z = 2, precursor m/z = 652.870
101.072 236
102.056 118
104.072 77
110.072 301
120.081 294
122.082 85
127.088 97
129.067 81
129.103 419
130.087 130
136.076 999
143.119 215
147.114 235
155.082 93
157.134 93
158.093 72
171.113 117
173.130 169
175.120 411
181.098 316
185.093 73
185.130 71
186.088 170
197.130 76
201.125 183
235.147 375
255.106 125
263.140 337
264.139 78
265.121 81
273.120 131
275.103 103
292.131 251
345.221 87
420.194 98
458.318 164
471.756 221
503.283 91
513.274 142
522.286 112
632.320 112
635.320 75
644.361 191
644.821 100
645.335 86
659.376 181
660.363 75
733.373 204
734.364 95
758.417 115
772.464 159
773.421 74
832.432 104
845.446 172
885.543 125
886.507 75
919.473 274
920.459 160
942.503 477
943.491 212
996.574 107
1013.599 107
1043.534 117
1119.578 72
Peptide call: YQQLIK(fo)ENLK, probability 0.90
Mods: formylation on K6
Calculated monoisotopic mass: 1303.7136 Da
Explained intensity: 33%
Source protein: Methylmalonate-semialdehyde/malonate-semialdehyde dehydrogenase [acylating], mitochondrial (ALDH6A1, Q02252)
Protein positions: 108-117
Species: Homo sapiens
Precursor neutral mass: 1303.725 Da
Residues whose order the peaks leave open: Y1-Q2, E7-L9
Explained peaks:
101.072 236 immonium Q
102.056 118 immonium E
104.072 77 unassigned
110.072 301 unassigned
120.081 294 unassigned
122.082 85 unassigned
127.088 97 unassigned
129.067 81 unassigned
129.103 419 y1-H2O
130.087 130 y1-NH3
136.076 999 immonium Y
143.119 215 unassigned
147.114 235 y1
155.082 93 unassigned
157.134 93 unassigned
158.093 72 unassigned
171.113 117 unassigned
173.130 169 unassigned
175.120 411 unassigned
181.098 316 unassigned
185.093 73 unassigned
185.130 71 unassigned
186.088 170 unassigned
197.130 76 unassigned
201.125 183 unassigned
235.147 375 unassigned
255.106 125 unassigned
263.140 337 unassigned
264.139 78 a2
265.121 81 unassigned
273.120 131 unassigned
275.103 103 b2-NH3
292.131 251 b2
345.221 87 unassigned
420.194 98 b3
458.318 164 unassigned
471.756 221 unassigned
503.283 91 y4
513.274 142 unassigned
522.286 112 unassigned
632.320 112 unassigned
635.320 75 unassigned
644.361 191 precursor-NH3++
644.821 100 unassigned
645.335 86 unassigned
659.376 181 y5
660.363 75 unassigned
733.373 204 unassigned
734.364 95 unassigned
758.417 115 unassigned
772.464 159 y6
773.421 74 unassigned
832.432 104 unassigned
845.446 172 unassigned
885.543 125 y7
886.507 75 unassigned
919.473 274 unassigned
920.459 160 unassigned
942.503 477 unassigned
943.491 212 unassigned
996.574 107 y8-NH3
1013.599 107 y8
1043.534 117 unassigned
1119.578 72 unassigned

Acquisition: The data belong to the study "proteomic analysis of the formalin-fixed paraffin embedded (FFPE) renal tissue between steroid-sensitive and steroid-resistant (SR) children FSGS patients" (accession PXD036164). Organism of origin: Homo sapiens. Pediatric focal segmental glomerulosclerosis patients were compared by steroid response to find proteins and pathways linked to steroid resistance. Formalin-fixed paraffin-embedded renal biopsies from steroid-sensitive and steroid-resistant patients were profiled by label-free LC-MS/MS proteomics. Digest: trypsin. Tandem mass spectra were obtained on Q Exactive HF by means of HCD fragmentation.